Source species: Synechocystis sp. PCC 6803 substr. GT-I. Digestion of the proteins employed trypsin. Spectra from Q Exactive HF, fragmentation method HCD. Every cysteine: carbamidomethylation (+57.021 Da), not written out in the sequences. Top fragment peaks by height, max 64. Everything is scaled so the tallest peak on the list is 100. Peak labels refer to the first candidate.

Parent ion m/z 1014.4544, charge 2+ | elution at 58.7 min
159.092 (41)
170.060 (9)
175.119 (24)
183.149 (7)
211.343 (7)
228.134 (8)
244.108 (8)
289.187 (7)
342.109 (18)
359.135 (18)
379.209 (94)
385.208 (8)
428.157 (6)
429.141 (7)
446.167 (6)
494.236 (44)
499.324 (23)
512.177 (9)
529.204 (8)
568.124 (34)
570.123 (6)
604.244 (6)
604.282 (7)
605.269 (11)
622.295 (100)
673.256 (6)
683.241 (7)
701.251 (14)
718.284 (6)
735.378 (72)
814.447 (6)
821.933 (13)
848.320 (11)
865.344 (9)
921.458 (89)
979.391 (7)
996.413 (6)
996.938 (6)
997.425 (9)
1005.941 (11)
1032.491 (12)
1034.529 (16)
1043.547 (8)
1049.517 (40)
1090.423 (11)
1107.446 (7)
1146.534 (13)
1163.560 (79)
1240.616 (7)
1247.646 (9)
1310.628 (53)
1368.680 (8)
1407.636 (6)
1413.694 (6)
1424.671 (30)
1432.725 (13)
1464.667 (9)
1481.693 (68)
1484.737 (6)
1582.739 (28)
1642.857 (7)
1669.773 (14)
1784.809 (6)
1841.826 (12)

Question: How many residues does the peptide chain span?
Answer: It has 17 residues.

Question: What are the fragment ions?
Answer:
- y1 +R, 175.119
- y3 +GF, 379.209
- y4 +D, 494.236
- y5 +Q, 622.295
- y6 +I, 735.378
- y7 +W, 921.458
- y8 +Q, 1049.517
- y9 +N, 1163.560
- y10 +F, 1310.628
- y11 +N, 1424.671
- y12 +G, 1481.693
- y13 +T, 1582.739
- y14 +S, 1669.773
- y15 +D, 1784.809
- y16 +G, 1841.826
- b2 +WG, 244.108
- b3 +D, 359.135
- b4 +S, 446.167
- b7 +TGN, 718.284
- b8 +F, 865.344
- b9 +N, 979.391
- b10 +Q, 1107.446
- y5-H2O, 604.282
- y5-NH3, 605.269
- y8-NH3, 1032.491
- y9-NH3, 1146.534
- y11-NH3, 1407.636
- y12-NH3, 1464.667
- b4-H2O, 428.157
- b5-H2O, 529.204
- b7-NH3, 701.251
- b8-NH3, 848.320
- b10-NH3, 1090.423
- p-NH3^2, 1005.941
- imm W, 159.092

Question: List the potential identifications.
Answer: WGDSTGNFNQWIQDGFR, probability 0.99
Probably co-isolated: LGVDPLGGANVGYWEPIAAK/2 at m/z 1014.03, with y3 289.187, b4 385.208, y5 499.324, y7 814.447, y9 1034.529, y11 1247.646, y14 1432.725, y16 1642.857